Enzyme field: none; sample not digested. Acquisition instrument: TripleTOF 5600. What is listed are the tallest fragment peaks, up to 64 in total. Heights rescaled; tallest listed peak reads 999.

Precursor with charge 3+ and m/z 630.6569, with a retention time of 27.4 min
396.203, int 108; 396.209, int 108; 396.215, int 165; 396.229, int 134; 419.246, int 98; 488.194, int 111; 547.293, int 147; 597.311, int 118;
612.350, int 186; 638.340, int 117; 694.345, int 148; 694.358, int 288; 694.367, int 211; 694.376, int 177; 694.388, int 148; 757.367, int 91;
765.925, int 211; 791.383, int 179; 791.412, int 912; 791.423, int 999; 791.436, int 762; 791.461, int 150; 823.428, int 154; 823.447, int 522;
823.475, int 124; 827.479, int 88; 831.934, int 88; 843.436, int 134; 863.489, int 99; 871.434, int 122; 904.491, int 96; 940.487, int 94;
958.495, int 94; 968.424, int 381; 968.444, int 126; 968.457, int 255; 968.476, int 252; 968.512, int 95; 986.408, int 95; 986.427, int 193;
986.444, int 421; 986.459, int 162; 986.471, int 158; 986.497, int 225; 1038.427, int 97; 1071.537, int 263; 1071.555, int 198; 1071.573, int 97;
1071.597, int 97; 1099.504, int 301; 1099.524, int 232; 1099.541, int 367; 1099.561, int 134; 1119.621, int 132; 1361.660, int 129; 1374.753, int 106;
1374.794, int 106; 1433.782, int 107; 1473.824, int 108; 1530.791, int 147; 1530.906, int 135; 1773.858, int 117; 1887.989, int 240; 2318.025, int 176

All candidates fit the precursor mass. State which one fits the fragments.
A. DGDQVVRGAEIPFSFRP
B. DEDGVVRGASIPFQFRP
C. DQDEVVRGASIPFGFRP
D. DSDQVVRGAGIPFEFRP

Choice B (DEDGVVRGASIPFQFRP). Matched b and y ions: 2 for A, 13 for B, 1 for C and 1 for D.

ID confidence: 99%
Identified fragments: 396.215 is y6++ | 419.246 is y3 | 547.293 is y4 | 638.340 is y11++ | 694.367 is y5 | 765.925 is y14++ | 791.423 is y6 | 823.447 is y15++ | 904.491 is y7 | 968.444 is b10-H2O | 986.459 is b10 | 1071.537 is a11 | 1099.541 is b11 | 1374.753 is y12 | 1473.824 is y13